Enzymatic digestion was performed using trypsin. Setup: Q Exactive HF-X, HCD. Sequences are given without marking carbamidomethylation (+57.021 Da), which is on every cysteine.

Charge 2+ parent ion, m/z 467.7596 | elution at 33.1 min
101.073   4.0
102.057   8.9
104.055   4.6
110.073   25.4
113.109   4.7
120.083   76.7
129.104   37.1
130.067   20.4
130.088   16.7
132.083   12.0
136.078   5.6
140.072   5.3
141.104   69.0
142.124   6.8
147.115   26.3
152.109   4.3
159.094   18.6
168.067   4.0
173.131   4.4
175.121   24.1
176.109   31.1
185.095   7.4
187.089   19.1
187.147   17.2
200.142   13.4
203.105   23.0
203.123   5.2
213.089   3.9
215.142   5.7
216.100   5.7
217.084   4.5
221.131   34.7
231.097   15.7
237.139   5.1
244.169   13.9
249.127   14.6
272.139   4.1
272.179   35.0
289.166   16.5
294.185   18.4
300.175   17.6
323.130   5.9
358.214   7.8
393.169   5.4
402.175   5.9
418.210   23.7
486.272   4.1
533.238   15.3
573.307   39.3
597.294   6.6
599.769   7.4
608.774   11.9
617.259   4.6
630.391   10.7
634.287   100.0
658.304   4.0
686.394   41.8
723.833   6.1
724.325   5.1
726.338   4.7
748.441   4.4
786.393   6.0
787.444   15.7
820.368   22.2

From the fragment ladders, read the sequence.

The precursor m/z of 467.7596 at charge 2+ translates to a neutral mass of 933.505 Da.

The y ions, taken from the C-terminus, build up from water plus a proton (19.018):
y1 147.115: +128.097 = K
y2 244.169: +97.054 = P
y3 358.214: +114.045 = N
y4 486.272: +128.058 = Q
y5 573.307: +87.035 = S
y6 686.394: +113.087 = L/I
y7 787.444: +101.050 = T
From: last y ion; to: whole peptide (MH+); difference: 147.07 = F

We match the spectrum to FTISQNPK, calculated mass 933.492 Da. The mass differences alone cannot distinguish L from I.

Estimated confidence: confident, 99%
Marked peaks: 101.073 -> imm. Q, 120.083 -> imm. F, 129.104 -> y1-H2O, 130.088 -> y1-NH3, 147.115 -> y1, 221.131 -> a2, 244.169 -> y2, 249.127 -> b2, 358.214 -> y3, 486.272 -> y4, 573.307 -> y5, 686.394 -> y6, 787.444 -> y7
Probably mixed in: LWTDENR, 2+, precursor 467.23. Ions: 175.121 -> y1, 289.166 -> y2, 300.175 -> b2, 418.210 -> y3, 533.238 -> y4, 634.287 -> y5, 820.368 -> y6